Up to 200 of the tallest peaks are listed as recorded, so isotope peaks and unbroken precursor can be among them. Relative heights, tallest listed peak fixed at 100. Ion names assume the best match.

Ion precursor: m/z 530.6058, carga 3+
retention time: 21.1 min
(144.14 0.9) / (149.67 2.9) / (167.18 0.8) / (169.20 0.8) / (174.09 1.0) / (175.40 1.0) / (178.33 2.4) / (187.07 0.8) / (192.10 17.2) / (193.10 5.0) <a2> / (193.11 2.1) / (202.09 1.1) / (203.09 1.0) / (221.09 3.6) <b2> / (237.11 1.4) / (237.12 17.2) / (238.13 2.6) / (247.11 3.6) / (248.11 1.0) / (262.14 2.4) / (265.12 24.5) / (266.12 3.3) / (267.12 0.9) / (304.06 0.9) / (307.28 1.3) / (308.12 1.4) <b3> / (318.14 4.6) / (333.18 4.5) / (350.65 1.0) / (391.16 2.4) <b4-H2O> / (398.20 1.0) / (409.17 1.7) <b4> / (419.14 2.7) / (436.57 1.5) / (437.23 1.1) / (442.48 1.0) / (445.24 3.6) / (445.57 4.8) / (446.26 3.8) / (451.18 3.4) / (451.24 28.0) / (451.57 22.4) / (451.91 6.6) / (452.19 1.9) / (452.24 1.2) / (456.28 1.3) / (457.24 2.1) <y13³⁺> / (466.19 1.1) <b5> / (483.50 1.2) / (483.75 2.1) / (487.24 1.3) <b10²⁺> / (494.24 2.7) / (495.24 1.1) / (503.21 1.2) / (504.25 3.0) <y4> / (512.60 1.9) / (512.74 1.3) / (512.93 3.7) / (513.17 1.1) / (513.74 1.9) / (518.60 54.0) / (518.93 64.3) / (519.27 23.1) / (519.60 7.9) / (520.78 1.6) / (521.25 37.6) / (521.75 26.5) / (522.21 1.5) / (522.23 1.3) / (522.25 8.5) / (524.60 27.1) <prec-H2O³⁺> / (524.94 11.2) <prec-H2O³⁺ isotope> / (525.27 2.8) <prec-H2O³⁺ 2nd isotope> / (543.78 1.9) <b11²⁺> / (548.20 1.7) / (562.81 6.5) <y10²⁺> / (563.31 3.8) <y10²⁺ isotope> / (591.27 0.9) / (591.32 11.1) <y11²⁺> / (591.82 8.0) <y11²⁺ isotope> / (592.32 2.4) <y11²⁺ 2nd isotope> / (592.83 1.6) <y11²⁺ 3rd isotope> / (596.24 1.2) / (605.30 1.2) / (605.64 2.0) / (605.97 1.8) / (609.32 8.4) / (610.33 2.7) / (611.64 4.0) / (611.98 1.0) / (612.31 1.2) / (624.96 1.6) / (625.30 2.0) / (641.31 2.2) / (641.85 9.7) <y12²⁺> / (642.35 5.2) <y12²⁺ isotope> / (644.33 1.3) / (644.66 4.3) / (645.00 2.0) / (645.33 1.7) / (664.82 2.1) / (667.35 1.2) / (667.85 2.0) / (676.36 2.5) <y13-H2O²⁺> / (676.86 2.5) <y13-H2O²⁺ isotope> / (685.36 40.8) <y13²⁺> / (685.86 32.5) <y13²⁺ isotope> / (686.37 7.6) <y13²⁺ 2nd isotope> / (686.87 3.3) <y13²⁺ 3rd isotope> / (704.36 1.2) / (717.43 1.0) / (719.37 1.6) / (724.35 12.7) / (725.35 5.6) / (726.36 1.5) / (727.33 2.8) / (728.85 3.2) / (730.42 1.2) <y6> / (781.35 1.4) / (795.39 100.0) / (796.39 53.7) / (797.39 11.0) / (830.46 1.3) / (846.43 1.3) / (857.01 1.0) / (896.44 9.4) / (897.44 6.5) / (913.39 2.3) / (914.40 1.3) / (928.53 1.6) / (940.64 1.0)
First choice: GYSTGGSLHIITNNR 0.99
Mods: none
Chemical formula: C67H108N22O23
Calculated monoisotopic mass: 1588.7958 Da
Precursor error: -0.1 ppm
Share of listed intensity explained: 23%
Observed mass: 1588.796 Da

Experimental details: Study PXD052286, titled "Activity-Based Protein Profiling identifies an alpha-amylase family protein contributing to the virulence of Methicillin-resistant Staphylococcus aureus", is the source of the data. This sample is of Staphylococcus aureus origin. Live cells labelled with biotinylated probes (2 µM) or DMSO, lysed in RIPA, streptavidin enrichment, on-bead trypsin digestion, C18 cleanup; nanoLC C18 60 min gradient, Orbitrap Exploris 480 DDA Top20; Proteome Discoverer 2.5. Experimental condition: strain: USA300 JE2; material: cells; medium: tryptic soy agar with 100 mM MgCl2; time: 24 h growth; extract: streptavidin enrichment of probe-labelled proteins. The peptides result from digestion with trypsin. Which fragmentation method? CID.